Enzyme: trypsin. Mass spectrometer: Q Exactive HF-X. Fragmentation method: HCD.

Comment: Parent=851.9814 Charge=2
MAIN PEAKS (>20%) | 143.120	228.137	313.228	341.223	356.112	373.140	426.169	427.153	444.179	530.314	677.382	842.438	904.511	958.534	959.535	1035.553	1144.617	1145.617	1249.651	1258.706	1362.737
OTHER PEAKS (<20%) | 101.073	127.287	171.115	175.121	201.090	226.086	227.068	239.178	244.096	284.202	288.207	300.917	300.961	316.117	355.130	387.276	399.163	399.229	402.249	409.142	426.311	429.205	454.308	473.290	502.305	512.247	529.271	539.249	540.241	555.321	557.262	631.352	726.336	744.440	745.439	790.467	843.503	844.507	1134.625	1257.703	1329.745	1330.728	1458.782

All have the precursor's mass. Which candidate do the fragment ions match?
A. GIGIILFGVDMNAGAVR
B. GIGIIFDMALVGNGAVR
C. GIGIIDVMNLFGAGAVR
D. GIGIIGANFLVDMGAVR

Select C (GIGIIDVMNLFGAGAVR).

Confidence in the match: 99%
Peak labels:
  143.12 a2
  171.12 b2
  175.12 y1
  228.14 b3
  284.20 internal IGI
  313.23 a4
  341.22 b4
  399.23 internal GIID
  402.25 y4
  426.31 a5
  454.31 b5
  473.29 y5
  530.31 y6
  677.38 y7
  790.47 y8
  904.51 y9
  1035.55 y10
  1134.63 y11
  1249.65 y12
  1362.74 y13
Likely co-fragmented peptide: QDEAIWDVLEDVIR, charge 2, m/z 850.94; its peaks: b2 244.10, y2 288.21, b3 373.14, y3 387.28, b4 444.18, y4 502.31, b5 557.26, y5 631.35, y6 744.44, y7 843.50, y8 958.53, y9 1144.62, y10 1257.70